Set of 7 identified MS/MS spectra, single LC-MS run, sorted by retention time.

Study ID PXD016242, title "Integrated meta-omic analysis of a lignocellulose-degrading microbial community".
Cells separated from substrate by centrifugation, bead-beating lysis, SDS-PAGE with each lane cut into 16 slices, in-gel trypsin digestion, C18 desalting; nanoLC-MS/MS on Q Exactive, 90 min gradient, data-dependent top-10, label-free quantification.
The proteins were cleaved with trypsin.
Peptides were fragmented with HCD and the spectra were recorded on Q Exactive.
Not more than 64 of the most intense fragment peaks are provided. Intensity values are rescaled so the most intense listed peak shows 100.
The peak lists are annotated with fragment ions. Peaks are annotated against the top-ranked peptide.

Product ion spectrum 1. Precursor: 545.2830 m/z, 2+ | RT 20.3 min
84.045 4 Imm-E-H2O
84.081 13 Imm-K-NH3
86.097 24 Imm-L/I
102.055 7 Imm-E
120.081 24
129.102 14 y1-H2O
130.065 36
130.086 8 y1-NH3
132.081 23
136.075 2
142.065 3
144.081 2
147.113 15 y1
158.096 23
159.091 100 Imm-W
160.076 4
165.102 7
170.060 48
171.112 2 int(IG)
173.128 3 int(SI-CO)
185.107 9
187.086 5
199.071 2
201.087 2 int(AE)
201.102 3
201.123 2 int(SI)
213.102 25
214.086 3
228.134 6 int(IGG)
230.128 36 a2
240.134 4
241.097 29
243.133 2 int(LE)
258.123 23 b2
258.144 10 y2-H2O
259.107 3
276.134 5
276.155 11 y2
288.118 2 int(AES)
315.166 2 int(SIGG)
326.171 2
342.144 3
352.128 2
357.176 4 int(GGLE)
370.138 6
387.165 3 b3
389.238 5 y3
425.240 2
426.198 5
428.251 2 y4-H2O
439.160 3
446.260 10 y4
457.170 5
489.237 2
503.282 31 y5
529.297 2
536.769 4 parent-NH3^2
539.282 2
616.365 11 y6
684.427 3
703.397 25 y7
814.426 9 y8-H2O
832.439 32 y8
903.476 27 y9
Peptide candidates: {"WAESIGGLEK": 0.99}

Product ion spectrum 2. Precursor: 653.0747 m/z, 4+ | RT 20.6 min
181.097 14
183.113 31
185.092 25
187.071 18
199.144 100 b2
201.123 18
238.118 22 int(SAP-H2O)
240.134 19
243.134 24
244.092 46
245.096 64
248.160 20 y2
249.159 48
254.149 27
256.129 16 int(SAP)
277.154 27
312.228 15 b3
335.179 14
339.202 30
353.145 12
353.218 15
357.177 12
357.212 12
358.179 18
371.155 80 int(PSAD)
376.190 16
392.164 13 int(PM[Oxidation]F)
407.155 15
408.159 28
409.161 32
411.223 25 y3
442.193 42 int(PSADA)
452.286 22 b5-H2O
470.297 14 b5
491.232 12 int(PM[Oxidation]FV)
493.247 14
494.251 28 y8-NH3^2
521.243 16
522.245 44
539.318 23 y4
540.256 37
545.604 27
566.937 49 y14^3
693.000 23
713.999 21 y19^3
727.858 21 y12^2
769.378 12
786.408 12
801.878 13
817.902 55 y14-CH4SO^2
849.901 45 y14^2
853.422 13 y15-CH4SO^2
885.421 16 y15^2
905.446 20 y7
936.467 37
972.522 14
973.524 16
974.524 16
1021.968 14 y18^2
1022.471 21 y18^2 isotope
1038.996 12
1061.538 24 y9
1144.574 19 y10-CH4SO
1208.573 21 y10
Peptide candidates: {"VVISAPSADAPM[Oxidation]FVM[Oxidation]GVNHDKYTK": 0.99}

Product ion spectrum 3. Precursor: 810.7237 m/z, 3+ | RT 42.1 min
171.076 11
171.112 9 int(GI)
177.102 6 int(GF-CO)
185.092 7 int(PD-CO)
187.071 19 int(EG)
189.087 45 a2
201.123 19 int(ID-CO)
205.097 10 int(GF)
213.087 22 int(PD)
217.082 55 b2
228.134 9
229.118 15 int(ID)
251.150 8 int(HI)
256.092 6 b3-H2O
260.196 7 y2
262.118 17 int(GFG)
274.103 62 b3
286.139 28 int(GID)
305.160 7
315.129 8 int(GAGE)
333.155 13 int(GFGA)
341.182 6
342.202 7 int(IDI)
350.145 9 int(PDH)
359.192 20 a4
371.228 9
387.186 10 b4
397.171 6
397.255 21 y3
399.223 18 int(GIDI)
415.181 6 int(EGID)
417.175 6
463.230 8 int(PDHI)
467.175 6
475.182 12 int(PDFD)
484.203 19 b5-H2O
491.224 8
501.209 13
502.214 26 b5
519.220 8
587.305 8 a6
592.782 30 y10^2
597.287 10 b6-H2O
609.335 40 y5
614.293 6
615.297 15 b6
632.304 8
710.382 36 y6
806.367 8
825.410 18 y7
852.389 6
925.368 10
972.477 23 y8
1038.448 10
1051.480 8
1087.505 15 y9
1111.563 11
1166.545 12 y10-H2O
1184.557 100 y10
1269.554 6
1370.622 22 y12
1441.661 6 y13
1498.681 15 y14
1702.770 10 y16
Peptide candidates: {"SEGIDIIGFGAGEPDFDTPDHIK": 0.99}

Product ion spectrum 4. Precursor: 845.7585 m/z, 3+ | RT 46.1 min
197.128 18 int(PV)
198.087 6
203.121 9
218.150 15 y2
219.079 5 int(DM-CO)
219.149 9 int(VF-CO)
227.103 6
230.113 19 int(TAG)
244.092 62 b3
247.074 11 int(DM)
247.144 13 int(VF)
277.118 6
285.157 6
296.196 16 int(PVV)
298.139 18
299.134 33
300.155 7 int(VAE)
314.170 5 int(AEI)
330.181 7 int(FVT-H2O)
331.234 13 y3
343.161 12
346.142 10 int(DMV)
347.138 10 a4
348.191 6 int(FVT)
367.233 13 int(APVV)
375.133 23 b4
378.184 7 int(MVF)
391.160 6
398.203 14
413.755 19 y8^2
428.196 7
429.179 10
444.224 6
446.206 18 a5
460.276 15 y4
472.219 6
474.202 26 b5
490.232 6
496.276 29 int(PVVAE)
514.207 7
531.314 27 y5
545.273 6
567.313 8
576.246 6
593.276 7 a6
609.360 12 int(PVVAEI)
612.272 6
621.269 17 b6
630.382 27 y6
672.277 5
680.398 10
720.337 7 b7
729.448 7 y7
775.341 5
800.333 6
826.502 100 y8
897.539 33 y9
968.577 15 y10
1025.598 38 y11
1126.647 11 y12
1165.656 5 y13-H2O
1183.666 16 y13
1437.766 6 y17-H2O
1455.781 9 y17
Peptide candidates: {"GADMVFVTAGMGGGTGTGAAPVVAEIAK": 0.99}

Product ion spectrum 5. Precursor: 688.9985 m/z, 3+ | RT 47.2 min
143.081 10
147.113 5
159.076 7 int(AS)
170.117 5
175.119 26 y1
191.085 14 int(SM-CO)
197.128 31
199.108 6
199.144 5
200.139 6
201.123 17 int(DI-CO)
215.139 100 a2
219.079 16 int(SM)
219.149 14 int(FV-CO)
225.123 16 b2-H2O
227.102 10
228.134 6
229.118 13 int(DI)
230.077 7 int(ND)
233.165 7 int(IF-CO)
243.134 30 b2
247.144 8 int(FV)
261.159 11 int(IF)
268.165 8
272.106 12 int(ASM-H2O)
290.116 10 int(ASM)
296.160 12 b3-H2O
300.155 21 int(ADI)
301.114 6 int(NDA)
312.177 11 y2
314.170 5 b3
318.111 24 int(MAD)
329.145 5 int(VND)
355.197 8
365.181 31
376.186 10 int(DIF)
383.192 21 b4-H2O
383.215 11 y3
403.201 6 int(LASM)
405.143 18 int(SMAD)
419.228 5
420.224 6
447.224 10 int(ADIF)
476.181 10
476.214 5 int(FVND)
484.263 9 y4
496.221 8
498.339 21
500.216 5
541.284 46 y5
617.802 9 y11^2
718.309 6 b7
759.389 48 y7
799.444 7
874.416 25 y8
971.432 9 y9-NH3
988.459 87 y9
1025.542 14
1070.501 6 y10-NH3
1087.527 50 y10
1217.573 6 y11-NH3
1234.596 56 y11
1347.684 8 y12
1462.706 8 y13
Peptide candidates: {"ELASMADIFVNDAFGTAHR": 0.99}

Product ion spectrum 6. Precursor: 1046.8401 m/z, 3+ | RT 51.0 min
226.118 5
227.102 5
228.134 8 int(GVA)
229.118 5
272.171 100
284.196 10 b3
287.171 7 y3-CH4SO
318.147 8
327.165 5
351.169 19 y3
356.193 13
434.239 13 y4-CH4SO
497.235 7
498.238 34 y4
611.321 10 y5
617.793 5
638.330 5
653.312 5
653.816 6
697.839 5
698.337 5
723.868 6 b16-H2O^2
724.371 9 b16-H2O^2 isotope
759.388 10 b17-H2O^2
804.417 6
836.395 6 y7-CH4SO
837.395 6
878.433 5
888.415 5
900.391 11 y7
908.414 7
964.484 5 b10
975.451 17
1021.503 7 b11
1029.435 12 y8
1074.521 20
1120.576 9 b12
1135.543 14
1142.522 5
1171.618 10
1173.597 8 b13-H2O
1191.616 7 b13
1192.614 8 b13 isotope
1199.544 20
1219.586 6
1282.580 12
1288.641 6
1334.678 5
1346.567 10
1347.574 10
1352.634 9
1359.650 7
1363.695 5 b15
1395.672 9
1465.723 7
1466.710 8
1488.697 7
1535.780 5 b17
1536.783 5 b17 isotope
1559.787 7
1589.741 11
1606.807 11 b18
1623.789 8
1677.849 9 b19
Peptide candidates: {"VIAETGAGQHGVATATAAALMGMEC[Carbamidomethyl]EIFM[Oxidation]GK": 0.90}

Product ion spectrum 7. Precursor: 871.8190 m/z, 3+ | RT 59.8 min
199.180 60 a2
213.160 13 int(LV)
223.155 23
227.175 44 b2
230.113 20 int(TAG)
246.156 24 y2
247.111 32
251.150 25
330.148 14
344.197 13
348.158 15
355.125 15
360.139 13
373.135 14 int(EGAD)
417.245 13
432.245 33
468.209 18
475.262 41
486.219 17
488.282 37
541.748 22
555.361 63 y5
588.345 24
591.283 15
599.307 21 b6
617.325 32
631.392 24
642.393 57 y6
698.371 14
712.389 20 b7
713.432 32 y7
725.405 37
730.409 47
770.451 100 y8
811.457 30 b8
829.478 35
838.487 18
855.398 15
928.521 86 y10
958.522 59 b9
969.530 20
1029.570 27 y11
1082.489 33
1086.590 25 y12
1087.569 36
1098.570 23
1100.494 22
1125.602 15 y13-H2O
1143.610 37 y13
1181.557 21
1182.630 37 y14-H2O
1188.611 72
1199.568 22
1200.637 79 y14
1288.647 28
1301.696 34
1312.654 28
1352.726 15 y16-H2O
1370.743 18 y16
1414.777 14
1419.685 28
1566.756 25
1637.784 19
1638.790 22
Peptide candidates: {"LLEGADLVFITAGLGGGTGTGASPIVAR": 0.90}
Likely interfering peptide: VVHGGEEFTGSVLITEEVIEALER, charge 3, m/z 871.78; its peaks: 417.245 -> y3 | 488.282 -> y4 | 617.325 -> y5 | 730.409 -> y6 | 829.478 -> y7 | 855.398 -> b8 | 1087.569 -> y9 | 1100.494 -> b11 | 1188.611 -> y10 | 1199.568 -> b12 | 1301.696 -> y11 | 1312.654 -> b13 | 1414.777 -> y12